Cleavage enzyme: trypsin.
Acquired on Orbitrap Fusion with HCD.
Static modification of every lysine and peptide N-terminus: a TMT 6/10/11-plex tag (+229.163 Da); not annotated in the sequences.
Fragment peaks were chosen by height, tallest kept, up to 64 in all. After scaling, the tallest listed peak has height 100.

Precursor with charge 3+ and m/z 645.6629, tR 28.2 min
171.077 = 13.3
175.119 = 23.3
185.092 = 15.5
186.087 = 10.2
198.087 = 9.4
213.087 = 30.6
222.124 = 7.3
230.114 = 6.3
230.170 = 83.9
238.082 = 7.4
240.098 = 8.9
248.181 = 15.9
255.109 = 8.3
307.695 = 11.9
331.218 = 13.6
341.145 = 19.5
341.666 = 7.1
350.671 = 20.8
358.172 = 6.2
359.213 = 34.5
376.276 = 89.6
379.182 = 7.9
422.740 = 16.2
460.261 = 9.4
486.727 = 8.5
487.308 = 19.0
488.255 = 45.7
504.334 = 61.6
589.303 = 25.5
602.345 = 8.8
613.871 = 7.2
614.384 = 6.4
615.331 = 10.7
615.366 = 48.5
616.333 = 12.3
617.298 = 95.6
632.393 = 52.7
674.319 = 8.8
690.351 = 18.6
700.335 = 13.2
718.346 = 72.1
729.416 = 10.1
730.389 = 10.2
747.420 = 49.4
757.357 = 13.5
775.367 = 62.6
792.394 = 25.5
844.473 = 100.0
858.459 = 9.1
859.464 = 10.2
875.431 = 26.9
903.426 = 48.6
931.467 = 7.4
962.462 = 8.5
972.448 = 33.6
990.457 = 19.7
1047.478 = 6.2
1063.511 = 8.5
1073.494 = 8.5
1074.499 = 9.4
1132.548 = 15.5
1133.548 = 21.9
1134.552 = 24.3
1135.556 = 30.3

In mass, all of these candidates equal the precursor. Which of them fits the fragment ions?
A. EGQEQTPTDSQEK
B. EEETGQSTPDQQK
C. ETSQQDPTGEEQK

Selected: B, EEETGQSTPDQQK.

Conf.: high, 99%
Assigned peaks: internal PD-CO (185.09), internal GQ (186.09), internal PD (213.09), cleaved tag (230.17), a1 (331.22), internal PDQ (341.15), b1 (359.21), y1 (376.28), y5^2 (422.74), a2 (460.26), y2-NH3 (487.31), b2 (488.26), y2 (504.33), a3 (589.30), y3-H2O (614.38), y3-NH3 (615.37), b3 (617.30), y3 (632.39), a4 (690.35), b4-H2O (700.34), b4 (718.35), y4-H2O (729.42), y4-NH3 (730.39), y4 (747.42), b5-H2O (757.36), b5 (775.37), y5 (844.47), a6 (875.43), b6 (903.43), a7 (962.46), b7-H2O (972.45), b7 (990.46), b8-H2O (1073.49), b8-H2O isotope (1074.50)